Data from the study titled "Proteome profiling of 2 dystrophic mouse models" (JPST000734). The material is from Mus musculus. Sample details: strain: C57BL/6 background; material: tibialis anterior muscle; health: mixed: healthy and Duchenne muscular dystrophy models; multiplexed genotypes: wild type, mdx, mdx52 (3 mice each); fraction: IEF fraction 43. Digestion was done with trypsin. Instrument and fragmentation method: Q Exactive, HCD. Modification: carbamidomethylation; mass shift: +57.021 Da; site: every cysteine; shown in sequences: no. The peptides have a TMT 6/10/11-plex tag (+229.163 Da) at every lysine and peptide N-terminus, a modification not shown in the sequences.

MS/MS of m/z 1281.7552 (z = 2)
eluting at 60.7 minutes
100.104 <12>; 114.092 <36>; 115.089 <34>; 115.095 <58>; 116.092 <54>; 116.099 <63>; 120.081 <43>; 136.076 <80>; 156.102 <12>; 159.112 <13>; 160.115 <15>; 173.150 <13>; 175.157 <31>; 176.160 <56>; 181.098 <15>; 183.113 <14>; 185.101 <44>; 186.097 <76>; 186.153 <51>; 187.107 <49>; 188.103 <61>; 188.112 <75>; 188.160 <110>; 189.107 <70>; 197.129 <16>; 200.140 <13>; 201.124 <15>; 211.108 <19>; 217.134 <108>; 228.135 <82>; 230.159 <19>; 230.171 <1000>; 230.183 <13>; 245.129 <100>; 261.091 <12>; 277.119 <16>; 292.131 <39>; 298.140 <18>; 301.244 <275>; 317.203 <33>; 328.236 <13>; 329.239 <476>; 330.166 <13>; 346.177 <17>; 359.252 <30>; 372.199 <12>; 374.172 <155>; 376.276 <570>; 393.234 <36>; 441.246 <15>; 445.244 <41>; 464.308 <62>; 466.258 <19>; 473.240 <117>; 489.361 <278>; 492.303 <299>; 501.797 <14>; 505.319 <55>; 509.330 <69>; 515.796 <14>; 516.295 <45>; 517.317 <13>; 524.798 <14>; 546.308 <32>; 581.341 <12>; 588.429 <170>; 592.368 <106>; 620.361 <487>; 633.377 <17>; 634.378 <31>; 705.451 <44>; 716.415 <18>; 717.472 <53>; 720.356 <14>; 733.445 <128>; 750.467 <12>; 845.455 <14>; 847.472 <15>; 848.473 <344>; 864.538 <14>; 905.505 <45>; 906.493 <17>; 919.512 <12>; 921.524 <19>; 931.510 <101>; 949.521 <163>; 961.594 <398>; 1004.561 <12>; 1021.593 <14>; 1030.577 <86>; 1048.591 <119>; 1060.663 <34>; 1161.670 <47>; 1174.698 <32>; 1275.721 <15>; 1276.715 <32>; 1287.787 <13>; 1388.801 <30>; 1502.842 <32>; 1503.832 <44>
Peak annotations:
- 376.28: y1 +K
- 489.36: y2 +I
- 588.43: y3 +V
- 717.47: y4 +E
- 864.54: y5 +F
- 961.59: y6 +P
- 1060.66: y7 +V
- 1174.70: y8 +N
- 1287.79: y9 +L
- 329.24: b1 +V
- 492.30: b2 +Y
- 620.36: b3 +Q
- 733.45: b4 +I
- 848.47: b5 +D
- 949.52: b6 +T
- 1048.59: b7 +V
- 1161.67: b8 +I
- 1275.72: b9 +N
- 1388.80: b10 +L
- 1502.84: b11 +N
- 359.25: y1-NH3
- 716.42: b4-NH3
- 931.51: b6-H2O
- 1030.58: b7-H2O
- 301.24: a1
- 464.31: a2
- 592.37: a3
- 705.45: a4
- 921.52: a6
- 183.11: internal-TV-H2O
- 197.13: internal-VP
- 200.14: internal-IN-CO
- 201.12: internal-TV
- 217.13: internal-PF-CO
- 228.14: internal-IN
- 245.13: internal-PF
- 277.12: internal-FE
- 292.13: internal-YQ
- 330.17: internal-IDT
- 374.17: internal-PFE
- 441.25: internal-NLNV
- 473.24: internal-VPFE
- 120.08: imm F
- 136.08: imm Y
- 230.17: tag ion
Top hit: VYQIDTVINLNVPFEVIK
Reliability: 0.99
Competing matches: none close
Modified residues: only the fixed ones | Molecular formula: C115[13C]8H198N24[15N]2O32 | Calculated monoisotopic mass: 2561.4875 Da | Error: +3.3 ppm | Matched intensity: 78% | Backbone bonds with an ion: 17 of 17 | Source protein: GTP:AMP phosphotransferase AK3, mitochondrial (Ak3, Q9WTP7) | Location: 105-122 | Neutral mass: 2561.496 Da